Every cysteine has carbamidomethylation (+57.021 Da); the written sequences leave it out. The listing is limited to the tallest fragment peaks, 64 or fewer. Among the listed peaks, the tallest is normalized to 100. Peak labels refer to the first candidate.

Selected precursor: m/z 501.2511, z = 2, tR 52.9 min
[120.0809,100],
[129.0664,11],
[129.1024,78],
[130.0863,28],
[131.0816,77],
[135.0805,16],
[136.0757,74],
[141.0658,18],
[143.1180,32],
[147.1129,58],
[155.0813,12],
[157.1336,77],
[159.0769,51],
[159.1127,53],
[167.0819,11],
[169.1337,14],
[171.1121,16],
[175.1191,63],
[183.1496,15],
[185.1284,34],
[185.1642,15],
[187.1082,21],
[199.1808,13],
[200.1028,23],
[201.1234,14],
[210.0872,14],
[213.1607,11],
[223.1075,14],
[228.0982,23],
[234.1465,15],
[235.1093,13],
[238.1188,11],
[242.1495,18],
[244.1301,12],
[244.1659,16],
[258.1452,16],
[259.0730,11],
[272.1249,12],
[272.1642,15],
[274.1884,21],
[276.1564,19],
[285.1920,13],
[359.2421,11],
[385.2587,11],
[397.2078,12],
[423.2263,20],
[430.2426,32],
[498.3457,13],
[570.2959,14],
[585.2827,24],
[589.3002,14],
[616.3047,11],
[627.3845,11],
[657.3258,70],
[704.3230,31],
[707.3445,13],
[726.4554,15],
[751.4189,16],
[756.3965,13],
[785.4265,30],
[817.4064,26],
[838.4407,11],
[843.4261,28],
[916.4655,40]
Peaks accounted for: 120.08 is immonium F; 129.10 is y(1)-H2O; 130.09 is y(1)-NH3; 131.08 is a(2); 141.07 is b(2)-H2O; 147.11 is y(1); 159.08 is b(2); 228.10 is b(3)-H2O; 258.15 is y(2)-H2O; 276.16 is y(2); 423.23 is y(3); 570.30 is y(4); 657.33 is y(5); 756.40 is y(6); 843.43 is y(7)
Candidates:
1. GTSVSFFEK	firm, 99%
Calculated monoisotopic mass: 1000.4866 Da; Mass error: +1.1 ppm; Cleavages seen: 7 of 8; Neutral mass: 1000.488 Da

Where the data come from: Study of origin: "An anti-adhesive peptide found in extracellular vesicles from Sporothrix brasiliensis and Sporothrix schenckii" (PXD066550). The biological source of the sample is Sporothrix sp. Proteins were cut into peptides with trypsin. MS instrument: Orbitrap Exploris 480 | fragmentation: HCD.